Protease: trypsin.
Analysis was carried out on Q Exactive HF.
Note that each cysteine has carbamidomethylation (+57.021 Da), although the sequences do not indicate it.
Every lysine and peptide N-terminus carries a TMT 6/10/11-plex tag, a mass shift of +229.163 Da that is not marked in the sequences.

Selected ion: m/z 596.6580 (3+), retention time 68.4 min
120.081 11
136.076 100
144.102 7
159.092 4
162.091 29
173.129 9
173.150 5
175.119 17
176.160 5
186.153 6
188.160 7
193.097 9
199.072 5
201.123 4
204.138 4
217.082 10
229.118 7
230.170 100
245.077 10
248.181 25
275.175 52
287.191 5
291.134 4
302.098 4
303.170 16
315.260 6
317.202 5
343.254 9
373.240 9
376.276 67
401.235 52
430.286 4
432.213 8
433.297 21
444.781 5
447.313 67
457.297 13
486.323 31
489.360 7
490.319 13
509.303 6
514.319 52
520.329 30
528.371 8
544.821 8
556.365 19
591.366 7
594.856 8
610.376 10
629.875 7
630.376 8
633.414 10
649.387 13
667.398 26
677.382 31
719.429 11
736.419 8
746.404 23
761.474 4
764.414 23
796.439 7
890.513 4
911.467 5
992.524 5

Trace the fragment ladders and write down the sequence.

The precursor sits at m/z 596.6580 with charge 3+, so the neutral mass is 1786.952 Da.

For the y series, read from the C-terminus and start from water plus a proton (19.018):
y1 376.276: +357.258 = K(+229.16)
y2 447.313: +71.037 = A
y3 610.376: +163.063 = Y
y4 667.398: +57.022 = G
y5 796.439: +129.041 = E
y6 911.467: +115.028 = tentatively D
End of the y ladder to MH+: 876.49 = a gap (residues unknown)

Reading the b ions from the N-terminus, with a proton (1.007) as the start:
b1 287.191: +286.184 = G with the terminal +229.16
b2 401.235: +114.044 = N
b3 514.319: +113.084 = L/I
b4 677.382: +163.063 = Y
b5 764.414: +87.032 = S
b7 992.524: +228.110 = a gap, perhaps D + L/I, or E + V, or M + P

Joining the ladders at b 764.414 and y 911.467: 113.09 = L/I

Sequence with mass gaps: GNLYSL[115.028]EGYAK. I and L are not distinguished.

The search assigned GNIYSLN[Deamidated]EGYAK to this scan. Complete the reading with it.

115.028 = N[Deamidated] (calculated 115.027)
Total: 1786.951 Da calculated, 1786.952 Da from the precursor.

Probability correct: 0.99
Assignments: Y immonium 136.076; internal-SL-CO 173.129; internal-SL 201.123; internal-N[Deamidated]E-CO 217.082; internal-LN[Deamidated] 229.118; tag ion 230.170; internal-N[Deamidated]E 245.077; b1 287.191; internal-N[Deamidated]EG 302.098; a2 373.240; y1 376.276; b2 401.235; y2-NH3 430.286; y2 447.313; a3 486.323; b3 514.319; y3 610.376; y4-H2O 649.387; y4 667.398; b4 677.382; a5 736.419; b5-H2O 746.404; b5 764.414; y5 796.439; y6 911.467; b7 992.524